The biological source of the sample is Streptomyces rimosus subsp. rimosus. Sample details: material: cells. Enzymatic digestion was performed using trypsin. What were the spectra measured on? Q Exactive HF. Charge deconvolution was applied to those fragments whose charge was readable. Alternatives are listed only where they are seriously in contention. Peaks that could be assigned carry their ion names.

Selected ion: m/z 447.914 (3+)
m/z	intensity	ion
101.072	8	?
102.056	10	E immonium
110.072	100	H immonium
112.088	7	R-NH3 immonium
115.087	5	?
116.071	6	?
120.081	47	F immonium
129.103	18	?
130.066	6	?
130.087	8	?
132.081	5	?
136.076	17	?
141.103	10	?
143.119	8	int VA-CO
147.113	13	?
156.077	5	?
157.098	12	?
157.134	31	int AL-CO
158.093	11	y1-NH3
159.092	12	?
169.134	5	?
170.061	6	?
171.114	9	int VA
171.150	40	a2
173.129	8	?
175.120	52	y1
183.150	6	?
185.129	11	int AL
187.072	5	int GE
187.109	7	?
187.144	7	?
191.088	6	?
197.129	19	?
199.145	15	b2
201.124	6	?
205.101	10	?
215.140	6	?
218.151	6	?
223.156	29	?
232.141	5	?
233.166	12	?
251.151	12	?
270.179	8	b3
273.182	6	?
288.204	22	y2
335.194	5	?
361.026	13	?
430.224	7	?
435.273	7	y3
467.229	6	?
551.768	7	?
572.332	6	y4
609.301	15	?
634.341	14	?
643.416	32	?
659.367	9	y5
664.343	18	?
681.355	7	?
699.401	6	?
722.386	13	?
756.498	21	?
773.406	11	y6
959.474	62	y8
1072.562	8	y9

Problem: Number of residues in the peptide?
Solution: Peptide length = 12 residues.

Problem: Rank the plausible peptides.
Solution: VVALGENSHFIR (confidence 99%)

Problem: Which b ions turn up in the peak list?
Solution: b2 and b3.

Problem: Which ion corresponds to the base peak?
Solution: It is H immonium at m/z 110.072: the immonium ion of histidine.